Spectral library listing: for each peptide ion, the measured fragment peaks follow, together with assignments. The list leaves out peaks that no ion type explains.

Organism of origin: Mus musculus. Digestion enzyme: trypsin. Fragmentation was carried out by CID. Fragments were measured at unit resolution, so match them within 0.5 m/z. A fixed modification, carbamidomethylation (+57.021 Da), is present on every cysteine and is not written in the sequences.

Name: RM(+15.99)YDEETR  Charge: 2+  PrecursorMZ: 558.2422
276.18,100% [y2 or a2]
388.18,28% [y3-NH3]
405.26,10% [y3]
534.26,64% [y4]
535.36,25% [y4 M+1]
549.22,14% [p-H2O++]
582.20,27% [b4]
583.12,5% [b4 M+1]
711.20,7% [b5]
823.33,7% [b6-NH3]
840.30,48% [b6]
841.32,19% [b6 M+1]
Chance of being right: 98%

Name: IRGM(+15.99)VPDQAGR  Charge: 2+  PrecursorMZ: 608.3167
413.18,25% [y4-H2O]
414.23,25% [y4-NH3]
415.15,9% [y4-NH3 M+1]
431.20,100% [y4]
432.23,27% [y4 M+1]
573.22,16% [b5]
599.37,15% [p-H2O++]
643.32,20% [y6]
644.35,7% [y6 M+1]
785.36,67% [b7]
786.37,40% [b7 M+1]
Chance of being right: 99%